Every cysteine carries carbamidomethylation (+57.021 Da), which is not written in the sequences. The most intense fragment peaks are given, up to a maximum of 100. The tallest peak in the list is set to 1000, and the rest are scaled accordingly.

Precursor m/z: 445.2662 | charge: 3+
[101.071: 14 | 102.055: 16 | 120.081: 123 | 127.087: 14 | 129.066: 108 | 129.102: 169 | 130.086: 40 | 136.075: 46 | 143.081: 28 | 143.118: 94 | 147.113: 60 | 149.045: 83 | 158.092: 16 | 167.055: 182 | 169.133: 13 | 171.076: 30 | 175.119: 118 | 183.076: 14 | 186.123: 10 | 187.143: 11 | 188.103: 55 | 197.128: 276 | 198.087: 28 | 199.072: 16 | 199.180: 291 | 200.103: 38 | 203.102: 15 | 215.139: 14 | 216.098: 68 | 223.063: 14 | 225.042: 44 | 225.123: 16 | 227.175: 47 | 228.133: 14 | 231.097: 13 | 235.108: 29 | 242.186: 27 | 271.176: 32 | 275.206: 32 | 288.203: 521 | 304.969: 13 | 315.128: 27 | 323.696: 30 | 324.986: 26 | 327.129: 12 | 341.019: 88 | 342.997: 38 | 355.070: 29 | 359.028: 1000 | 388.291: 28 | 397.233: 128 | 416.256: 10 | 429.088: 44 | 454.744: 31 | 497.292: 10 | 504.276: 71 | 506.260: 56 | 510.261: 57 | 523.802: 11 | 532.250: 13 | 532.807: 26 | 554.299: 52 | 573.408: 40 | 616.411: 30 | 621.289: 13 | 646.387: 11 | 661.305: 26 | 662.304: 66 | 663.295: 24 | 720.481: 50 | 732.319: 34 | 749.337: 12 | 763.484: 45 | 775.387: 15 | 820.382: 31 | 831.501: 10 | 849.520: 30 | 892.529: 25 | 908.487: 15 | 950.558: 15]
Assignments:
ion	m/z
immonium E	102.055
immonium F	120.081
y1-H2O+	129.102
y1-NH3+	130.086
y1+	147.113
a2+	199.180
b2+	227.175
y2+	275.206
y3+	388.291
y8++	497.292
y5+	616.411
y6+	763.484
b7+	775.387
y7+	892.529
Peptide candidates: {"LINTEFGK(carb)LKK": 0.20, "(carb)-LINTEFGKLKK": 0.05, "none of these": 0.75}

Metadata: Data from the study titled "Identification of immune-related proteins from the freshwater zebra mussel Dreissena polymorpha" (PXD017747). Sample: Dreissena polymorpha. Cleavage enzyme: trypsin. The mass spectrometer used for acquisition was Q Exactive HF.